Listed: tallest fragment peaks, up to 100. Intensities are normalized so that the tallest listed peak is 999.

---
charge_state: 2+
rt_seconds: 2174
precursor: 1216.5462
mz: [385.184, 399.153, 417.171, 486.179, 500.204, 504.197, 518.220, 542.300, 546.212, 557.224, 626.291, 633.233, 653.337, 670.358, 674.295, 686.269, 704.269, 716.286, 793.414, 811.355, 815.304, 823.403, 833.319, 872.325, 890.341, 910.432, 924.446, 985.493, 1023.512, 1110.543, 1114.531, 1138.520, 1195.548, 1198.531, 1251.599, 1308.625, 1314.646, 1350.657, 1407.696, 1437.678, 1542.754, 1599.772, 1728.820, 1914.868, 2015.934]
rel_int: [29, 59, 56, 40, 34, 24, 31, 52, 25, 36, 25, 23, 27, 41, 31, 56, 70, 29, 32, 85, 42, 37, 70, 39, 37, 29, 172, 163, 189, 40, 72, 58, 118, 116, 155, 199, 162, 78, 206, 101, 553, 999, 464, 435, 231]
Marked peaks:
1599.772: y15+
1542.754: y14+
1728.820: y16+
1914.868: y18+
2015.934: y19+
985.493: y9+
1314.646: y12+
1114.531: y10+
833.319: b8+
704.269: b7+
399.153: b4-H2O+
686.269: b7-H2O+
542.300: y5+
815.304: b8-H2O+
670.358: y6+
872.325: b9-H2O+
890.341: b9+
557.224: b6-H2O+
500.204: b5-H2O+
653.337: y6-NH3+
ID: AESETGEEGPMVTESDIQHIVSS (confidence 90%)
Elemental formula: C99H158N26O43S | Precursor mass error: +3.4 ppm | Matched intensity: 65% | Source protein: Chaperone protein ClpC1, chloroplastic (CLPC1, Q9FI56) | Organism: Arabidopsis thaliana | Measured neutral mass: 2431.078 Da | Residues whose order the peaks leave open: A1-E4, G6-E7, P10-M11, V12-T13, S15-I17, H19-S23

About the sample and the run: In terms of species, the sample is from Arabidopsis thaliana. The sample: material: rosette leaf, StrepTactin affinity eluate. Cleavage enzyme: trypsin. Measurements were performed with Q Exactive as the instrument.